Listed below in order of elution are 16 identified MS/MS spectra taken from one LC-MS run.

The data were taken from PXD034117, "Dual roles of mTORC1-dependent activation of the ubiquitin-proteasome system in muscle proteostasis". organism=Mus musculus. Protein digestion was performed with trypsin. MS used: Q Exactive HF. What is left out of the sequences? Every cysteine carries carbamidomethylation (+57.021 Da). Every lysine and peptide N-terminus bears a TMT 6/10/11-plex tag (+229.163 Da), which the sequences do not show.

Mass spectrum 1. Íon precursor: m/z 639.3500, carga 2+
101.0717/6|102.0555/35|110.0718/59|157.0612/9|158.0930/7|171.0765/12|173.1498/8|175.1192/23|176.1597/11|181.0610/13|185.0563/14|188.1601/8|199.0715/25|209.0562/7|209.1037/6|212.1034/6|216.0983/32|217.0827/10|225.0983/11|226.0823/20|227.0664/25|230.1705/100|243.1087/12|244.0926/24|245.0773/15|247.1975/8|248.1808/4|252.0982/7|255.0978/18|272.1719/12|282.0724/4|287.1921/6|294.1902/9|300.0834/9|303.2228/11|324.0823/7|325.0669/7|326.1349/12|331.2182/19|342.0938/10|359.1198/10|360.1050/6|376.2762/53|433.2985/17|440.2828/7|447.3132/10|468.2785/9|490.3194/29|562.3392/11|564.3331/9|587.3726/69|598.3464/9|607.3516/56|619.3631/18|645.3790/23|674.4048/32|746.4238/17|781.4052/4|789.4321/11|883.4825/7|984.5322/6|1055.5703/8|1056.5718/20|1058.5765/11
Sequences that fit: {"THTM(+15.99)EGK": 0.98}
Fragment annotation:
230.1705 whole tag
110.0718 immonium H
607.3516 prec-CH4SO++
376.2762 y1
102.0555 immonium E
645.3790 y4-CH4SO
331.2182 b1
746.4238 y5-CH4SO
433.2985 y2
303.2228 a1
562.3392 y3
468.2785 b2
440.2828 a2
883.4825 y6-CH4SO
781.4052 b5-CH4SO

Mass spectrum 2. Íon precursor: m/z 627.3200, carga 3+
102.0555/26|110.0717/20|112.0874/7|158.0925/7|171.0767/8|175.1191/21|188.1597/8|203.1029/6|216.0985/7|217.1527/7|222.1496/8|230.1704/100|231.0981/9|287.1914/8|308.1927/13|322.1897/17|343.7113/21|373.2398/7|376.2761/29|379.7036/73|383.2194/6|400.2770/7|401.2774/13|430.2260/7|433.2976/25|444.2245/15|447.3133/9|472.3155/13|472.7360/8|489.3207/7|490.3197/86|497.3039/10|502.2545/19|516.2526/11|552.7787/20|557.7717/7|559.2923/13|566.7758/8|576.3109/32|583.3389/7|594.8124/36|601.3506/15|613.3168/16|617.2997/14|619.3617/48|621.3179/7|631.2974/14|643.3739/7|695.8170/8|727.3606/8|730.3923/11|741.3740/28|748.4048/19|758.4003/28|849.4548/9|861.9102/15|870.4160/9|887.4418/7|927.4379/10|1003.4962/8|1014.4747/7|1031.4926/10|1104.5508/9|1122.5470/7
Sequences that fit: {"GRAEDEGSTEEGGK": 0.99}
Protein: Transcription elongation factor A protein-like 5 (Tceal5, Q8CCT4)
Residues: 16-29
Taxon: Mus musculus
Fragment annotation:
230.1704 whole tag
490.3197 y3
379.7036 b5++
619.3617 y4
376.2761 y1
741.3740 b5-NH3
758.4003 b5
102.0555 immonium E
433.2976 y2
748.4048 y5
322.1897 b4++
444.2245 b6++
601.3506 y4-H2O
631.2974 b10++
730.3923 y5-H2O
516.2526 b8++
1031.4926 b8
927.4379 b7-NH3
497.3039 b3-NH3
231.0981 internal-TE
849.4548 y6
870.4160 b6-NH3
287.1914 b1
222.1496 b2++
1003.4962 a8
695.8170 b11++
566.7758 b9++
472.7360 b7++
112.0874 immonium R-NH3
887.4418 b6
1122.5470 y9
1014.4747 b8-NH3
643.3739 b4
557.7717 b9-H2O++
217.1527 y2++
621.3179 prec-H2O+++
203.1029 internal-TE-CO

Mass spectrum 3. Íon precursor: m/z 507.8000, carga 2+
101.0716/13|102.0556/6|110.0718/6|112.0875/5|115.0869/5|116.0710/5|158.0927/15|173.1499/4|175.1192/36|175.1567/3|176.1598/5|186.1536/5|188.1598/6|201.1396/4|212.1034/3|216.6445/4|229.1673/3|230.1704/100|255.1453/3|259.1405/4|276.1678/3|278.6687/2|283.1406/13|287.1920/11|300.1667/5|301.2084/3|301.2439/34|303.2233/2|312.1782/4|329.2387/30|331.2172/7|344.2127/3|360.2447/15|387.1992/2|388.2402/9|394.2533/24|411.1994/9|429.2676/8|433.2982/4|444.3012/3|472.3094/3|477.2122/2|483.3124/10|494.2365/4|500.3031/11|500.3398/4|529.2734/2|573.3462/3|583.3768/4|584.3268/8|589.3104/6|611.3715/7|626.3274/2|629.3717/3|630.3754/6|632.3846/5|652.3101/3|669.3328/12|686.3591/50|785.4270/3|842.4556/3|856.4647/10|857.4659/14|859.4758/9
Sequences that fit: {"VPGQQTR": 0.99}
Protein: Ectonucleoside triphosphate diphosphohydrolase 2 (Entpd2, O55026)
Residues: 388-394
Taxon: Mus musculus
Fragment annotation:
230.1704 whole tag
686.3591 y6
175.1192 y1
301.2439 a1
329.2387 b1
158.0927 y1-NH3
283.1406 internal-PGQ
101.0716 immonium Q
669.3328 y6-NH3
483.3124 b3
411.1994 internal-PGQQ
611.3715 b4
589.3104 y5
112.0875 immonium R-NH3
259.1405 y2-NH3
583.3768 a4
276.1678 y2
387.1992 y3-NH3

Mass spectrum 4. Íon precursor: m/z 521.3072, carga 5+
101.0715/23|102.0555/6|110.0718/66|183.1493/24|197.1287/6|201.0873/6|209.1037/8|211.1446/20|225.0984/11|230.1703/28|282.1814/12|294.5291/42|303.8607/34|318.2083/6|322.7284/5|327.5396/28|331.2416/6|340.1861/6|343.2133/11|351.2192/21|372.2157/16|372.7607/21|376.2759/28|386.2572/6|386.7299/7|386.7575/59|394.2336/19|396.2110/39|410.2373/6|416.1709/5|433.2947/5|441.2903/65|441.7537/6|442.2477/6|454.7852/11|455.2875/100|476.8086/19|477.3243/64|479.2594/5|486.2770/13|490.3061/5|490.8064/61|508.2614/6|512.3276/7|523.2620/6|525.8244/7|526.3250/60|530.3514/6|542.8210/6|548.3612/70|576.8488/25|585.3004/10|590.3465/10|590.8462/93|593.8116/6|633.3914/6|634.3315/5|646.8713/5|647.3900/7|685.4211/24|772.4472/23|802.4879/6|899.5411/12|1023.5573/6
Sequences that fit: {"KGQHAAEIQPLAQSHATK": 0.99}
Protein: Myoglobin (Mb, P04247)
Residues: 80-97
Taxon: Mus musculus
Fragment annotation:
455.2875 b4++
590.8462 b7++
548.3612 y3
110.0718 immonium H
477.3243 y2
490.8064 b5++
526.3250 b6++
386.7575 b3++
303.8607 b4+++
230.1703 whole tag
327.5396 b5+++
376.2759 y1
685.4211 y4
183.1493 internal-PL-CO
772.4472 y5
101.0715 immonium Q
351.2192 b6+++
211.1446 internal-PL
394.2336 b7+++
486.2770 y7++
282.1814 internal-PLA
343.2133 y4++
225.0984 internal-SH
209.1037 internal-HA
647.3900 b8++
386.7299 y5++
441.7537 y6-H2O++
201.0873 internal-AE
102.0555 immonium E
442.2477 y6-NH3++
530.3514 y3-H2O
410.2373 internal-QPLA
542.8210 y8++
322.7284 b2++
634.3315 internal-PLAQSH

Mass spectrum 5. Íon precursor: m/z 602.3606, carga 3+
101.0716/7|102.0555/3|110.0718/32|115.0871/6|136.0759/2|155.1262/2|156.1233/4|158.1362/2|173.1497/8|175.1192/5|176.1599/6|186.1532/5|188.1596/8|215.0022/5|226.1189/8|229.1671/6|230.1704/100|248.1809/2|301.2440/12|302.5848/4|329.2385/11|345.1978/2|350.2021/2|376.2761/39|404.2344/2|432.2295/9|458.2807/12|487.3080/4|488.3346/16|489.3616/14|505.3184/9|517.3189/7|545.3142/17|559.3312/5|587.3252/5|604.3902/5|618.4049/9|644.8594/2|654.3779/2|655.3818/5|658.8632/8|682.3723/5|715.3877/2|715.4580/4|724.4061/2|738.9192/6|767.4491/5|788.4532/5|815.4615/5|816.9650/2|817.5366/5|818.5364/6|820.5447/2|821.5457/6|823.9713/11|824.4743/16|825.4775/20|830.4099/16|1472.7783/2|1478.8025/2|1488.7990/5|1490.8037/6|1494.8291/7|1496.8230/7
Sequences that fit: {"VEEQDKEIK": 0.99}
Protein: Collagen alpha-1(XIV) chain (Col14a1, Q80X19)
Residues: 339-347
Taxon: Mus musculus
Fragment annotation:
230.1704 whole tag
376.2761 y1
488.3346 y4++
830.4099 b5
489.3616 y2
301.2440 a1
458.2807 b2
329.2385 b1
618.4049 y3
658.8632 b7++
101.0716 immonium Q
738.9192 y8++
559.3312 a3
587.3252 b3
102.0555 immonium E
715.3877 b4

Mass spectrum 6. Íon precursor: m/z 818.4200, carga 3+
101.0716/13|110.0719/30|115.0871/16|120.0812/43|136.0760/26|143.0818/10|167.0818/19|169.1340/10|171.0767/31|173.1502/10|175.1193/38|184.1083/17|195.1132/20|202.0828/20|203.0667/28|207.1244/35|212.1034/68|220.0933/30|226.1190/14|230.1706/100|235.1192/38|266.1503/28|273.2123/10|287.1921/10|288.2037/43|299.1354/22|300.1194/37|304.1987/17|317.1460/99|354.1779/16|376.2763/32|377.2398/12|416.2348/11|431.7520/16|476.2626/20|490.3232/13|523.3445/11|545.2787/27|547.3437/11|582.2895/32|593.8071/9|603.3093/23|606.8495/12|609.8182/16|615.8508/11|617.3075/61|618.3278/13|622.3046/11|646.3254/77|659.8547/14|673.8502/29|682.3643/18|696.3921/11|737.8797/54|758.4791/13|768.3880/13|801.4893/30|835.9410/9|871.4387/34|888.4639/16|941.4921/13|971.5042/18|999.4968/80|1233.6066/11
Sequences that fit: {"GEETPQQPHLQPVNSPPAPNS": 0.99}
Protein: Rab-interacting lysosomal protein (Rilp, Q5ND29)
Residues: 349-369
Taxon: Mus musculus
Fragment annotation:
230.1706 whole tag
317.1460 y3
999.4968 b7
646.3254 b4
212.1034 internal-PN
617.3075 b9++
737.8797 b11++
235.1192 internal-PH
300.1194 y3-NH3
207.1244 internal-PH-CO
871.4387 b6
582.2895 y6
110.0719 immonium H
220.0933 y2
673.8502 b10++
203.0667 y2-NH3
266.1503 internal-PPA
545.2787 b3
299.1354 y3-H2O
476.2626 internal-QPHL
195.1132 internal-PP
202.0828 y2-H2O
971.5042 a7
184.1083 internal-PN-CO
354.1779 internal-PQQ
226.1190 internal-PQ
618.3278 a4
101.0716 immonium Q
416.2348 b2
1233.6066 b9
287.1921 b1
835.9410 b13++

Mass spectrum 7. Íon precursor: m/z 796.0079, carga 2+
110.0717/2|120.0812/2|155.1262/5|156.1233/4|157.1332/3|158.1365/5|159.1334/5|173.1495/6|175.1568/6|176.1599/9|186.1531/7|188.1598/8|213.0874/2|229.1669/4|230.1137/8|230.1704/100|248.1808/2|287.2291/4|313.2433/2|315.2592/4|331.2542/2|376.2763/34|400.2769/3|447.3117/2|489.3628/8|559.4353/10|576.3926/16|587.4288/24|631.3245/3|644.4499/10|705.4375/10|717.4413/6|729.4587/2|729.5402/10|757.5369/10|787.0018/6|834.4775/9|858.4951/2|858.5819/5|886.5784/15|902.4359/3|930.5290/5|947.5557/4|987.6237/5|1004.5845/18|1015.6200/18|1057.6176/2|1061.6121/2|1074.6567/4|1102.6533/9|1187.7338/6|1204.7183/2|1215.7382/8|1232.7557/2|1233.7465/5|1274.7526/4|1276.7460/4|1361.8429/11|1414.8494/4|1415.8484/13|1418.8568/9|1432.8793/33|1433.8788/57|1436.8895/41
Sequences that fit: {"KGIEESLK": 0.99}
Protein: Hydroxyacyl-coenzyme A dehydrogenase, mitochondrial (Hadh, Q61425)
Residues: 68-75
Taxon: Mus musculus
Fragment annotation:
230.1704 whole tag
376.2763 y1
587.4288 b1
1004.5845 y7
1015.6200 b5
576.3926 y3
886.5784 b4
757.5369 b3
644.4499 b2
729.5402 a3
705.4375 y4
559.4353 a1
1102.6533 b6
834.4775 y5
1215.7382 b7
489.3628 y2
787.0018 prec-H2O++
930.5290 y6-NH3
858.5819 a4
987.6237 a5
1074.6567 a6
947.5557 y6

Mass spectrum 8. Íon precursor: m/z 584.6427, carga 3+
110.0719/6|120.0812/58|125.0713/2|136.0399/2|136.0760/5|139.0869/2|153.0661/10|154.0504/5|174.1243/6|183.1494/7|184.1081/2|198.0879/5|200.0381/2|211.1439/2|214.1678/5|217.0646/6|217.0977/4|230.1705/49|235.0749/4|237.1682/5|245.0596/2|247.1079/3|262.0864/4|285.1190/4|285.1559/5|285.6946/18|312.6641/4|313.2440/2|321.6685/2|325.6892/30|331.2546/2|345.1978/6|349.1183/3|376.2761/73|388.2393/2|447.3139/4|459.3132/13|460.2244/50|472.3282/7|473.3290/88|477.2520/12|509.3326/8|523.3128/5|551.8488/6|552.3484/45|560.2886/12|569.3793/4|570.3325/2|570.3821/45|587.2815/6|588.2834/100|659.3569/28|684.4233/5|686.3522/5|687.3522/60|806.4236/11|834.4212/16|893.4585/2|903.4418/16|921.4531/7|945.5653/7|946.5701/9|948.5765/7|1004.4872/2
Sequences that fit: {"DDQVFSM(+15.99)NPPK": 0.99}
Protein: Myosin-4 (Myh4, Q5SX39)
Residues: 74-84
Taxon: Mus musculus
Fragment annotation:
588.2834 b3
473.3290 y2
376.2761 y1
687.3522 b4
120.0812 immonium F
460.2244 b2
230.1705 whole tag
570.3821 y3
659.3569 a4
285.6946 y3++
834.4212 b5
903.4418 b6-H2O
560.2886 a3
806.4236 a5
921.4531 b6
345.1978 b1
217.0646 internal-SM(+15.99)-H2O
237.1682 y2++
684.4233 y4
262.0864 internal-M(+15.99)N
235.0749 internal-SM(+15.99)
349.1183 internal-SM(+15.99)N
893.4585 a6
1004.4872 b7-CH4SO

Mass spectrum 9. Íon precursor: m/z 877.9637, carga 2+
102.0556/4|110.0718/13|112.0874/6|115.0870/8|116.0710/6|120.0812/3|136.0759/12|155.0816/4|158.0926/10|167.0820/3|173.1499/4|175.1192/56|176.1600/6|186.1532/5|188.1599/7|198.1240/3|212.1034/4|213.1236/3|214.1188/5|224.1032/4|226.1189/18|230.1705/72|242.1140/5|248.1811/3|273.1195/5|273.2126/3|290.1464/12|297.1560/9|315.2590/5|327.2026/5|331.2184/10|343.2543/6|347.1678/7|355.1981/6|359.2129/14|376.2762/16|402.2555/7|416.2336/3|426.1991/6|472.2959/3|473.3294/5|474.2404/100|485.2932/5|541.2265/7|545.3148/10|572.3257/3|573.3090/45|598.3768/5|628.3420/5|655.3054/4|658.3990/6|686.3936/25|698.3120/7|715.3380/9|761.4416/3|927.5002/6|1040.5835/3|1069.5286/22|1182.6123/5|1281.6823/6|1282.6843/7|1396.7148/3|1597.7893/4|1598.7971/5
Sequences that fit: {"EDVIPSGLPQAEDR": 0.99}
Protein: Nesprin-1 (Syne1, Q6ZWR6)
Residues: 3555-3568
Taxon: Mus musculus
Fragment annotation:
474.2404 b2
230.1705 whole tag
175.1192 y1
573.3090 b3
686.3936 b4
1069.5286 y10
226.1189 internal-PQ
359.2129 b1
290.1464 y2
545.3148 a3
331.2184 a1
158.0926 y1-NH3
715.3380 y6
297.1560 internal-PQA
1282.6843 y12 iso1
698.3120 y6-NH3
541.2265 internal-PQAED
112.0874 immonium R-NH3
658.3990 a4
426.1991 internal-PQAE
1281.6823 y12
927.5002 b7
355.1981 internal-IPSG
242.1140 internal-PSG
273.1195 y2-NH3
1182.6123 y11
224.1032 internal-PSG-H2O
102.0556 immonium E
198.1240 internal-PQ-CO
1040.5835 b8
1396.7148 y13

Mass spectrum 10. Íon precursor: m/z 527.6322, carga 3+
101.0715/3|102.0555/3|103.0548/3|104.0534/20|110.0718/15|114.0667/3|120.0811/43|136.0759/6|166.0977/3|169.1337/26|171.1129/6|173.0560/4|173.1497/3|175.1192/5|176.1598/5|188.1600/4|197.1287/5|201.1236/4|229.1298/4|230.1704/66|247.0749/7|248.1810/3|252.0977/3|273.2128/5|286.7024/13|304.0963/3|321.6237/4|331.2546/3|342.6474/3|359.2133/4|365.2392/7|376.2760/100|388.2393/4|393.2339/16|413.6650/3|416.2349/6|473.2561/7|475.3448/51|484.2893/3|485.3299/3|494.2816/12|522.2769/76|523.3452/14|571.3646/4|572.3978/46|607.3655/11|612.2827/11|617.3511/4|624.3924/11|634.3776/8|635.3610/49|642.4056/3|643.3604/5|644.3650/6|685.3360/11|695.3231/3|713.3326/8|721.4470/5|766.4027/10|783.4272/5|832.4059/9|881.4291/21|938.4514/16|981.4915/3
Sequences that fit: {"YEIMDGAPVK": 0.99}
Protein: Vacuolar protein sorting-associated protein 26A (Vps26a, P40336)
Residues: 233-242
Taxon: Mus musculus
Fragment annotation:
376.2760 y1
522.2769 b2
230.1704 whole tag
475.3448 y2
635.3610 b3
572.3978 y3
169.1337 internal-PV-CO
881.4291 b5
104.0534 immonium M
393.2339 b1
938.4514 b6
286.7024 y3++
494.2816 a2
607.3655 a3
766.4027 b4
247.0749 internal-MD
365.2392 a1
136.0759 immonium Y
197.1287 internal-PV
617.3511 b3-H2O
173.0560 internal-DG
102.0555 immonium E
304.0963 internal-MDG

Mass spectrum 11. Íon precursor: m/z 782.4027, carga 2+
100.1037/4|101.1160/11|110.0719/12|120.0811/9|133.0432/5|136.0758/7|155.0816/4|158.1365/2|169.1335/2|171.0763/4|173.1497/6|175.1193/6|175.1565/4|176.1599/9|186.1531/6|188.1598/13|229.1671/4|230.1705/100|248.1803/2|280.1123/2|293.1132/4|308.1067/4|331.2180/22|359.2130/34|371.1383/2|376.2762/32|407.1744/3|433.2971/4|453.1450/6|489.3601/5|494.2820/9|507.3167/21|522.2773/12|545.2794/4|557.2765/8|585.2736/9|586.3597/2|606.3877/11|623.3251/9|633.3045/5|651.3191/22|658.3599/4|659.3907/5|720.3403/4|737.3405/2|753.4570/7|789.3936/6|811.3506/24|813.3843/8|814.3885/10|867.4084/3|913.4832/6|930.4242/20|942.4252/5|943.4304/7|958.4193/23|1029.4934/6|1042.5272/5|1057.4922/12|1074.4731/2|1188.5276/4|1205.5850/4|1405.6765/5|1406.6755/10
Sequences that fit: {"EYECFVMK": 0.99}
Protein: Beta-taxilin (Txlnb, Q8VBT1)
Residues: 432-439
Taxon: Mus musculus
Fragment annotation:
230.1705 whole tag
359.2130 b1
376.2762 y1
811.3506 b4
958.4193 b5
651.3191 b3
331.2180 a1
507.3167 y2
930.4242 a5
522.2773 b2
1057.4922 b6
606.3877 y3
494.2820 a2
623.3251 a3
120.0811 immonium F
753.4570 y4
136.0758 immonium Y
453.1450 internal-YEC
1029.4934 a6
913.4832 y5
133.0432 immonium C(cam)
633.3045 b3-H2O
1042.5272 y6
1205.5850 y7
308.1067 internal-CF
293.1132 internal-YE
1188.5276 b7
407.1744 internal-CFV
280.1123 internal-CF-CO

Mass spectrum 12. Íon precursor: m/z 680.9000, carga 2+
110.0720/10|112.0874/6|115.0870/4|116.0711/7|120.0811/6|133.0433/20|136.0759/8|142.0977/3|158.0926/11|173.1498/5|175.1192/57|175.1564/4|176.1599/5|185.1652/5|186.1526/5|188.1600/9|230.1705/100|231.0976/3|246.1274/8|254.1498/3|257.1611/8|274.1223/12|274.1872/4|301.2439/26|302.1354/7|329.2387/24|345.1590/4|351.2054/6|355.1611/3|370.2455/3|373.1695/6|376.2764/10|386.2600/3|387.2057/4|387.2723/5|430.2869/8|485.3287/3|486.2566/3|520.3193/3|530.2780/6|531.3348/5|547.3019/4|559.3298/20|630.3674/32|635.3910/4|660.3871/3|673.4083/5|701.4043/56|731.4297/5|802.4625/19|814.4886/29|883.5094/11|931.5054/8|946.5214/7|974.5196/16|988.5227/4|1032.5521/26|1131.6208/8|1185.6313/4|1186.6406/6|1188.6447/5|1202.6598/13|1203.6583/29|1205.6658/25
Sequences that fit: {"VTEAALCLVR": 0.99}
Protein: Obscurin, cytoskeletal calmodulin and titin-interacting RhoGEF (Obscn, A0A571BEB2)
Residues: 24-33
Taxon: Mus musculus
Fragment annotation:
230.1705 whole tag
175.1192 y1
701.4043 b5
630.3674 b4
814.4886 b6
301.2439 a1
1032.5521 y9
329.2387 b1
133.0433 immonium C(cam)
559.3298 b3
802.4625 y7
974.5196 b7
274.1223 internal-LC
158.0926 y1-NH3
246.1274 internal-LC-CO
257.1611 y2-NH3
430.2869 b2
931.5054 y8
302.1354 internal-TEA
946.5214 a7
373.1695 internal-TEAA
530.2780 y4-NH3
112.0874 immonium R-NH3
673.4083 a5
387.2723 y3
731.4297 y6
531.3348 a3
547.3019 y4
345.1590 internal-ALC
274.1872 y2
387.2057 internal-LCL
231.0976 internal-TE
660.3871 y5
370.2455 y3-NH3

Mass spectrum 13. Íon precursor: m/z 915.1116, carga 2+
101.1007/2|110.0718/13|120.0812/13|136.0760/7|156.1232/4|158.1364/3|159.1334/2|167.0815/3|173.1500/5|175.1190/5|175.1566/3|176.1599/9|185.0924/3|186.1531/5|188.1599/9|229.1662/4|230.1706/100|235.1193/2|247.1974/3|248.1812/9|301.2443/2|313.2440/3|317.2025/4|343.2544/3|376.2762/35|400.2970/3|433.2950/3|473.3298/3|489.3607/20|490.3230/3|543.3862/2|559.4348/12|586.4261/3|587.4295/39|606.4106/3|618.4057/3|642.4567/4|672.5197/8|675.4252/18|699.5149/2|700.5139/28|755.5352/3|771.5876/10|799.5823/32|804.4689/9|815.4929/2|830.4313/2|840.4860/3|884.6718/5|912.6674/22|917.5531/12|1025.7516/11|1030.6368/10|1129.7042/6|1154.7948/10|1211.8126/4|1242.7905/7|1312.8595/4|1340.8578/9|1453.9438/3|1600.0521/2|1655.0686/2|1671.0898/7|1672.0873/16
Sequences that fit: {"KLVILEGELK": 0.99}
Protein: Tropomyosin alpha-4 chain (Tpm4, Q6IRU2)
Residues: 132-141
Taxon: Mus musculus
Fragment annotation:
230.1706 whole tag
587.4295 b1
376.2762 y1
799.5823 b3
700.5139 b2
912.6674 b4
489.3607 y2
675.4252 y4
917.5531 y6
559.4348 a1
1025.7516 b5
1154.7948 b6
771.5876 a3
1030.6368 y7
804.4689 y5
1340.8578 b8
672.5197 a2
1242.7905 y9
1129.7042 y8
884.6718 a4
1211.8126 b7
1312.8595 a8
618.4057 y3
1453.9438 b9
606.4106 b7++

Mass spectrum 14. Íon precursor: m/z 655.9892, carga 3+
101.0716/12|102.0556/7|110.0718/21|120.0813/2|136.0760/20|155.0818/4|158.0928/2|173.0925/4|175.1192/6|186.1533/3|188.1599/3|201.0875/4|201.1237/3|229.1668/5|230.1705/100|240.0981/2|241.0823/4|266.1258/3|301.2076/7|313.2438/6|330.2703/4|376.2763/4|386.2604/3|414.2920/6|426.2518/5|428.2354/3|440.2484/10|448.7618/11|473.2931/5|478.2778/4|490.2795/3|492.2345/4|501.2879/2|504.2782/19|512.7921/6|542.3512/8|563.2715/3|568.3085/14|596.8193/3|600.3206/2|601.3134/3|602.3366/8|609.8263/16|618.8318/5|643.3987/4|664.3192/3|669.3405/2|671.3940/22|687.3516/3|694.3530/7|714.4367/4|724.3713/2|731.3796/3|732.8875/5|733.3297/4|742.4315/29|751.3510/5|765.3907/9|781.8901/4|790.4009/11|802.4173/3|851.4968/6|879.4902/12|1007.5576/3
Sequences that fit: {"M(+15.99)DATSYSSIASEFGVR": 0.90}
Protein: Protein disulfide-isomerase TMX3 (Tmx3, Q8BXZ1)
Residues: 85-100
Taxon: Mus musculus
Fragment annotation:
230.1705 whole tag
136.0760 immonium Y
765.3907 y7
102.0556 immonium E
694.3530 y6
175.1192 y1
751.3510 b5
478.2778 y4
492.2345 b2
664.3192 b4
687.3516 b5-CH4SO
563.2715 b3
428.2354 b2-CH4SO
120.0813 immonium F
158.0928 y1-NH3
600.3206 b4-CH4SO

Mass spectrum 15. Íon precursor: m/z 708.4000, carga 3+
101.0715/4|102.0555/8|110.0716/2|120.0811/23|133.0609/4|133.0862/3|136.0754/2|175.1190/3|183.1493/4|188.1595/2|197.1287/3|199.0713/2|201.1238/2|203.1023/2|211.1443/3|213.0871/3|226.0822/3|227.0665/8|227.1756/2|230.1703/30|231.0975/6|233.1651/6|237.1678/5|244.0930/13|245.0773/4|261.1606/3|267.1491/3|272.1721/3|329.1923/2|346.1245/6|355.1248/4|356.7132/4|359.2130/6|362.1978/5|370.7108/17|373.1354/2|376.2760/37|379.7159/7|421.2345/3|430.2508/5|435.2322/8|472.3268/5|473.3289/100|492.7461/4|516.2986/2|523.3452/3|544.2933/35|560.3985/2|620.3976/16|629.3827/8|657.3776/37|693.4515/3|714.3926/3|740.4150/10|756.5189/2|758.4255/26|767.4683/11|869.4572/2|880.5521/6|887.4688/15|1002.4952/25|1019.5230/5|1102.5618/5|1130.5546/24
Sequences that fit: {"EANLTEDQILFFPK": 0.99}
Protein: Complement component C8 gamma chain (C8g, Q8VCG4)
Residues: 171-184
Taxon: Mus musculus
Fragment annotation:
473.3289 y2
657.3776 b4
376.2760 y1
544.2933 b3
230.1703 whole tag
758.4255 b5
1002.4952 b7
1130.5546 b8
120.0811 immonium F
620.3976 y3
887.4688 b6
244.0930 internal-DQ
767.4683 y4
740.4150 b5-H2O
102.0555 immonium E
629.3827 a4
227.0665 internal-ED-H2O
346.1245 internal-TED
233.1651 internal-LF-CO
231.0975 internal-TE
880.5521 y5
359.2130 b1
237.1678 y2++
430.2508 b2
1102.5618 a8
101.0715 immonium Q
245.0773 internal-ED
355.1248 internal-EDQ-H2O
213.0871 internal-TE-H2O
261.1606 internal-LF
516.2986 a3
227.1756 internal-IL
203.1023 internal-TE-CO
373.1354 internal-EDQ
869.4572 b6-H2O

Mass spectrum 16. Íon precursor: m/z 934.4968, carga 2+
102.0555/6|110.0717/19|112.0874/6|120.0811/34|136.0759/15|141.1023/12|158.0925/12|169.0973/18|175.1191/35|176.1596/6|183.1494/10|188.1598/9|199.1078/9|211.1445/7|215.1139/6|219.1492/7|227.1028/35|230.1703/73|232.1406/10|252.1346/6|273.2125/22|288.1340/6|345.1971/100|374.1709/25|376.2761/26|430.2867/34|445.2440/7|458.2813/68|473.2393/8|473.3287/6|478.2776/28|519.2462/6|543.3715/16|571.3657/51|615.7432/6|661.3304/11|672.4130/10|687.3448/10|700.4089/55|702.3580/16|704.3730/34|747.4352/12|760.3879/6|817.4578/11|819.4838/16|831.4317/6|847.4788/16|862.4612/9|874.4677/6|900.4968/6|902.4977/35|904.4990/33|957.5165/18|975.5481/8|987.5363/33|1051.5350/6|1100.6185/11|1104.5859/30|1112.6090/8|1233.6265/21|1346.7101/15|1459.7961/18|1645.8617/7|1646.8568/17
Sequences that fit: {"DLIEFGM(+15.99)IPEFVGR": 0.99}
Protein: ATP-dependent clpX-like chaperone, mitochondrial (Clpx, Q9JHS4)
Residues: 487-500
Taxon: Mus musculus
Fragment annotation:
345.1971 b1
230.1703 whole tag
458.2813 b2
700.4089 b4
571.3657 b3
227.1028 internal-PE
902.4977 prec-CH4SO++
175.1191 y1
120.0811 immonium F
430.2867 a2
704.3730 y6
904.4990 b6
987.5363 b7-CH4SO
1104.5859 y10-CH4SO
478.2776 y4
374.1709 internal-PEF
1233.6265 y11-CH4SO
957.5165 y9-CH4SO
1459.7961 y13-CH4SO
819.4838 a5
543.3715 a3
847.4788 b5
1346.7101 y12-CH4SO
158.0925 y1-NH3
1100.6185 b8-CH4SO
817.4578 y7
687.3448 y6-NH3
183.1494 internal-IP-CO
672.4130 a4
232.1406 y2
199.1078 internal-PE-CO
473.2393 internal-PEFV
211.1445 internal-IP
215.1139 y2-NH3
1051.5350 b7
102.0555 immonium E
112.0874 immonium R-NH3
900.4968 y8-CH4SO